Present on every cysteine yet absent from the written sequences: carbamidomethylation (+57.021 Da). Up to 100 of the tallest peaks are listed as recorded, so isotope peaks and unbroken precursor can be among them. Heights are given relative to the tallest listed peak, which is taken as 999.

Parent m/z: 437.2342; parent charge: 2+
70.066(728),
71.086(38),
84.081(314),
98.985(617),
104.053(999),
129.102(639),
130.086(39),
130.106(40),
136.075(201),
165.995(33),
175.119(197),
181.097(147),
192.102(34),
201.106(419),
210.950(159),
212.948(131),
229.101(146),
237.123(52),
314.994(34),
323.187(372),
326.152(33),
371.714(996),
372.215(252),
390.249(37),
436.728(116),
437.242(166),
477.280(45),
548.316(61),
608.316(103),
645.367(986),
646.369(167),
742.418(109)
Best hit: MPPASSKR (very high)
Molecular formula: C36H64N12O11S | Monoisotopic mass: 872.4538 Da | Explained intensity: 70% | Bonds covered: 6 of 7 | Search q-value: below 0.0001 | Neutral mass: 872.454 Da
Assigned peaks: 70.07 P immonium; 84.08 K-NH3 immonium; 104.05 M immonium; 175.12 y1; 201.11 a2; 229.10 b2; 323.19 y6²⁺; 326.15 b3; 371.71 y7²⁺; 372.22 y7²⁺ isotope; 390.25 y3; 477.28 y4; 548.32 y5; 645.37 y6; 646.37 y6 isotope; 742.42 y7

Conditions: Source organism: Drosophila melanogaster. Peptides were produced with trypsin as the protease. Instrument used: Q Exactive.